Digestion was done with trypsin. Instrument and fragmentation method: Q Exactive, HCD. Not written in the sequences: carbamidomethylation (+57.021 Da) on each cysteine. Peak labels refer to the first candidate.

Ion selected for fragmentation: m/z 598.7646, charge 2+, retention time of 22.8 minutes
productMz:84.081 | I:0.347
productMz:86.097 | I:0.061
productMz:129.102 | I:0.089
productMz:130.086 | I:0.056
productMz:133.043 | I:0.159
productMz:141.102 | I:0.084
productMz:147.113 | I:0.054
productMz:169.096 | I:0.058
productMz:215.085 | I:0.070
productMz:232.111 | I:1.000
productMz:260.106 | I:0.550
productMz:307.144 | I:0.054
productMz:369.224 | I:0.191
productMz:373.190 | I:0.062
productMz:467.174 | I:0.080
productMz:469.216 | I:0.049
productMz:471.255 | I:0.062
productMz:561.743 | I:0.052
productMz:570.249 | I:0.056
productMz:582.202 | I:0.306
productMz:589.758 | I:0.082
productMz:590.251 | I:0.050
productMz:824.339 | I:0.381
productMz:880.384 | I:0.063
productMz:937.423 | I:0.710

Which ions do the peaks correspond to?
m/z 147.113: y1 +K
m/z 307.144: y2 +C
m/z 467.174: y3 +C
m/z 582.202: y4 +D
m/z 824.339: y5 +K[GG]
m/z 937.423: y6 +L
m/z 469.216: y6²⁺
m/z 260.106: b2 +CV
m/z 373.190: b3 +L
m/z 129.102: y1-H2O
m/z 130.086: y1-NH3
m/z 133.043: a1
m/z 232.111: a2
m/z 589.758: p-H2O²⁺
m/z 590.251: p-NH3²⁺
m/z 471.255: internal-LK[GG]D
m/z 84.081: Imm-K-NH3
m/z 86.097: Imm-L/I

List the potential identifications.
* CVLK[GG]DCCK	99%

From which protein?
Dynactin subunit 5 (Dctn5, Q9QZB9), residues 120 to 127.

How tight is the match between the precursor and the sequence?
That is an error of -0.1 ppm, since the calculated m/z is 598.7647.

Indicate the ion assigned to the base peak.
What appears at m/z 232.111 is a2, namely the first 2 residues (CV), charge 1+, minus CO.